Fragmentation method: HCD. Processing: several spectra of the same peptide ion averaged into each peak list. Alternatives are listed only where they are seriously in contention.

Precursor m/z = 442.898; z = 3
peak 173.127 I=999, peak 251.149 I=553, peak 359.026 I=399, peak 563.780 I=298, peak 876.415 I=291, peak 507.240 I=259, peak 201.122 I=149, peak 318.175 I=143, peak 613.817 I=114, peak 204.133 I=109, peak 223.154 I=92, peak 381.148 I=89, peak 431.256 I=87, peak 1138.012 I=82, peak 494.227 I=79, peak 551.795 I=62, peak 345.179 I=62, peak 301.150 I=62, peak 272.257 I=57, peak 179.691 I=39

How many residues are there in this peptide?
Length: 11 residues.

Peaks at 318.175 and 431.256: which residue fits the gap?
The separation is 113.081, consistent with leucine or isoleucine (L/I) at residue mass 113.084.

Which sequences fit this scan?
TVLHQDW(+15.99)LNGK, probability 95%

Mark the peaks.
173.127 = a2, 201.122 = b2, 204.133 = y2, 223.154 = int LH-28, 251.149 = int LH, 301.150 = y3-17, 318.175 = y3, 381.148 = int HQD, 431.256 = y4, 494.227 = int LHQD, 507.240 = y8^2, 563.780 = y9^2, 876.415 = y7

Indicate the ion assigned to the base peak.
You are looking at a2 at m/z 173.127, which corresponds to the first 2 residues (TV), charge 1+, minus CO.